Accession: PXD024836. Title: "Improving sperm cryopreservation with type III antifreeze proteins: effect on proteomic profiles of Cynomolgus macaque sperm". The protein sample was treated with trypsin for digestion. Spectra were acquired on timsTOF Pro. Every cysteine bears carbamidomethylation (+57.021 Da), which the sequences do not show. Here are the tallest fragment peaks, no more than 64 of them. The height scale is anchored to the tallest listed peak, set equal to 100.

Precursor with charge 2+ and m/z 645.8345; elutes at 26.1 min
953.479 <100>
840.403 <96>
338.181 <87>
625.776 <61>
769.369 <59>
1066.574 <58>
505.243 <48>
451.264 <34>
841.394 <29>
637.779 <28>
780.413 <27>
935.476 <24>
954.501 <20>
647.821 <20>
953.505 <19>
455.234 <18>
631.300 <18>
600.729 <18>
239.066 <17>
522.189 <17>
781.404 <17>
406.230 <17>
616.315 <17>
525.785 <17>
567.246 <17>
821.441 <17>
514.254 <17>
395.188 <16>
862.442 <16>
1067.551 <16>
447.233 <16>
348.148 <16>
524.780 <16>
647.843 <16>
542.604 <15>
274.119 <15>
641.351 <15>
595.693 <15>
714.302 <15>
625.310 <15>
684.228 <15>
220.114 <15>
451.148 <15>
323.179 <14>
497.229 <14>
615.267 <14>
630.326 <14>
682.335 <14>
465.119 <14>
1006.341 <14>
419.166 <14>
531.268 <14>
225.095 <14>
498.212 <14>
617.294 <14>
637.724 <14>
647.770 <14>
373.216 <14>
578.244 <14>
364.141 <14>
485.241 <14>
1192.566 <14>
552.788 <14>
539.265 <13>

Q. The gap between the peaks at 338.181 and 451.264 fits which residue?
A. The difference is 113.083, which corresponds to leucine or isoleucine (L/I), residue mass 113.084.

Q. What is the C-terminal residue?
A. Residue: lysine (K).

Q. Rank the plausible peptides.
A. SHLLASFETGTK, probability 0.99

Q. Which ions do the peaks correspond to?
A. {"b2": 225.095, "b3": 338.181, "y4": 406.230, "b4": 451.264, "y10-18(2+)": 524.780, "y6": 682.335, "y7": 769.369, "y8": 840.403, "y9-18": 935.476, "y9": 953.505, "y9 isotope": 954.501, "y10": 1066.574}

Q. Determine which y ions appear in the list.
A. y4, y6, y7, y8, y9 and y10.

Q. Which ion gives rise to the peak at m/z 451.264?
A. The signal at m/z 451.264 is annotated b4: the first 4 residues (SHLL), charge 1+.